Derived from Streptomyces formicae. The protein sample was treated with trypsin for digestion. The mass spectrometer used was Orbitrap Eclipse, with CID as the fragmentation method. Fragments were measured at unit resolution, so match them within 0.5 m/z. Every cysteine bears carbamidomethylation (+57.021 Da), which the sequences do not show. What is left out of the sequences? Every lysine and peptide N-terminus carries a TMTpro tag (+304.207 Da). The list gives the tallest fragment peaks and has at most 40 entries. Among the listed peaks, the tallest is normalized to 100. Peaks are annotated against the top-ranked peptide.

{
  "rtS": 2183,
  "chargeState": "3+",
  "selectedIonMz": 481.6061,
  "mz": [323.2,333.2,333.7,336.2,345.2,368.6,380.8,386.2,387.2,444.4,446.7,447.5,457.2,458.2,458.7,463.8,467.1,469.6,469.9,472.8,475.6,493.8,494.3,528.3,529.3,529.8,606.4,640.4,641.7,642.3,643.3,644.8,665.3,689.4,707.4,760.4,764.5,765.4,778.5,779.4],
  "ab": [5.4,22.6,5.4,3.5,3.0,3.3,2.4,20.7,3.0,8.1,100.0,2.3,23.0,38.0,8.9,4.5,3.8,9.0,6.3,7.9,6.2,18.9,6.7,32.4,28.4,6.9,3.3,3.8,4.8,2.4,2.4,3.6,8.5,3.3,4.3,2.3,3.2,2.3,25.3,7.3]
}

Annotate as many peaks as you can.
333.2 [y7^2] | 386.2 [y4] | 387.2 [y4 M+1] | 457.2 [y5] | 458.2 [b6^2] | 493.8 [b7^2] | 528.3 [y6] | 665.3 [y7] | 689.4 [b4-H2O] | 707.4 [b4] | 760.4 [b5-H2O] | 778.5 [b5] | 779.4 [b5 M+1]

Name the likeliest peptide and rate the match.
TISTAHAAPGGR (99%)